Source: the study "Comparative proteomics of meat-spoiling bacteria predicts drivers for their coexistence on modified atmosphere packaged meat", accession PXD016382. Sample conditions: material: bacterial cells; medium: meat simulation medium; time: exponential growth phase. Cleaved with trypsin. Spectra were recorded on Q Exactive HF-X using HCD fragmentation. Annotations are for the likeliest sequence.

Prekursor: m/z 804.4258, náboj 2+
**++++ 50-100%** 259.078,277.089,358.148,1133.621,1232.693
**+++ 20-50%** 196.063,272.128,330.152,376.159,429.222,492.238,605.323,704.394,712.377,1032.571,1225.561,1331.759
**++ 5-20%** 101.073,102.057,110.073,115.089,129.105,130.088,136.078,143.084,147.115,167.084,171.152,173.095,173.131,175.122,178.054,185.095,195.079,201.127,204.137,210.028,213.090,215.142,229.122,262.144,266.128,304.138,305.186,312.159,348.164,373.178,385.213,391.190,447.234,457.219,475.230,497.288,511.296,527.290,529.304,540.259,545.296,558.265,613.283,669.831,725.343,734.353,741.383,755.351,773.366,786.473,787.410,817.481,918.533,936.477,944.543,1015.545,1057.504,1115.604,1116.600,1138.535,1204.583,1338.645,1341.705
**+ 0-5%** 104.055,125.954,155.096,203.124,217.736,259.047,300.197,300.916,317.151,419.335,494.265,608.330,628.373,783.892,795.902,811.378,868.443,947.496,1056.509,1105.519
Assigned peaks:
m/z 147.115: y1 +K
m/z 262.144: y2 +D
m/z 391.190: y3 +E
m/z 492.238: y4 +T
m/z 605.323: y5 +L
m/z 704.394: y6 +V
m/z 817.481: y7 +I
m/z 918.533: y8 +T
m/z 1032.571: y9 +N
m/z 1133.621: y10 +T
m/z 1232.693: y11 +V
m/z 1331.759: y12 +V
m/z 277.089: b2 +EM[Oxidation]
m/z 376.159: b3 +V
m/z 475.230: b4 +V
m/z 129.105: y1-H2O
m/z 130.088: y1-NH3
m/z 373.178: y3-H2O
m/z 1015.545: y9-NH3
m/z 1115.604: y10-H2O
m/z 608.330: y11-NH3++
m/z 213.090: b2-CH4SO
m/z 259.078: b2-H2O
m/z 312.159: b3-CH4SO
m/z 358.148: b3-H2O
m/z 457.219: b4-H2O
m/z 558.265: b5-H2O
m/z 773.366: b7-H2O
m/z 102.057: a1
m/z 348.164: a3
m/z 447.234: a4
m/z 173.131: int(VT-CO)
m/z 201.127: int(VT)
m/z 215.142: int(TI)
m/z 300.197: int(VVT)
m/z 317.151: int(TNT)
m/z 104.055: imm M
Potential peptides:
1) EM[Oxidation]VVTNTIVLTEDK, probability 99%
Calculated monoisotopic mass: 1606.8124 Da
Mass error: +15.3 ppm
Explained intensity: 62%
Backbone bonds with an ion: 12 of 13
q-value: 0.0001
Protein: Ribose-phosphate pyrophosphokinase (prs, A0A1D2M0D6)
Protein positions: 273-286
Measured neutral mass: 1606.837 Da